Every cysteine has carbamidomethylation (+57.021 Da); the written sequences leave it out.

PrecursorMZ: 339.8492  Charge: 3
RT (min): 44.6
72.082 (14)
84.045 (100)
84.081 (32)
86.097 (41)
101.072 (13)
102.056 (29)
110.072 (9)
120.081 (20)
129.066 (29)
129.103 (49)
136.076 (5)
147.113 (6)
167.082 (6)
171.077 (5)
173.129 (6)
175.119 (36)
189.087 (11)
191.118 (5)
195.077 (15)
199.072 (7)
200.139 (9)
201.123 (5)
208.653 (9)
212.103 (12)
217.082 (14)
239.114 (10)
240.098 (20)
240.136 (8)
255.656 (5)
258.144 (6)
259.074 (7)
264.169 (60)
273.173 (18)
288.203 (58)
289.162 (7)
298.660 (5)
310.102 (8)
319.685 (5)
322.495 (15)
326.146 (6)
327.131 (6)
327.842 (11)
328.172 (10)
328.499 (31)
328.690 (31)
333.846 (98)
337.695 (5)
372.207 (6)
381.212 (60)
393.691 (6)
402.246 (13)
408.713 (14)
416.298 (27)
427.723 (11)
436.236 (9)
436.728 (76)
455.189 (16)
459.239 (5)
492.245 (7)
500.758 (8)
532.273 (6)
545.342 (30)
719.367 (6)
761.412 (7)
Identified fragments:
84.045 imm(E-18)
333.846 precursor-18^3
436.728 y7-17^2
264.169 y4-18^2
381.212 y6^2
288.203 y2
86.097 imm(L/I)
175.119 y1
84.081 imm(K-17)
328.690 y5-18^2
545.342 y4
102.056 imm(E)
416.298 y3
240.098 b2-17
273.173 y4^2
455.189 b4-18
217.082 internal SE
101.072 a1
189.087 internal SE-28
239.114 b2-18
200.139 y3-17^2
436.236 y7-18^2
208.653 y3^2
240.136 internal EK-18
199.072 internal SE-18
761.412 y6
326.146 b3-18
327.131 b3-17
372.207 y6-18^2
258.144 internal EK
337.695 y5^2
Peptide candidates:
  QQSEEKLR, very strong
Modifications: none
Error: +0.7 ppm
Explained intensity: 70%
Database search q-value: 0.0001
From protein: 5'-3' exoribonuclease 1 (XRN1, P22147)
Position in protein: 1273-1280
Organism: Saccharomyces cerevisiae
Neutral mass: 1016.526 Da

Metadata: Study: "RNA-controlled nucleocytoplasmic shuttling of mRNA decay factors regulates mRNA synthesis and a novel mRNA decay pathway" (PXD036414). The sample comes from Saccharomyces cerevisiae. Recorded for this sample: treatment: anti-FLAG pull-down (bait Xrn1-FLAG); extract: SDS-PAGE in-gel tryptic digest. Enzyme: trypsin. How were the spectra acquired? On Q Exactive, using HCD.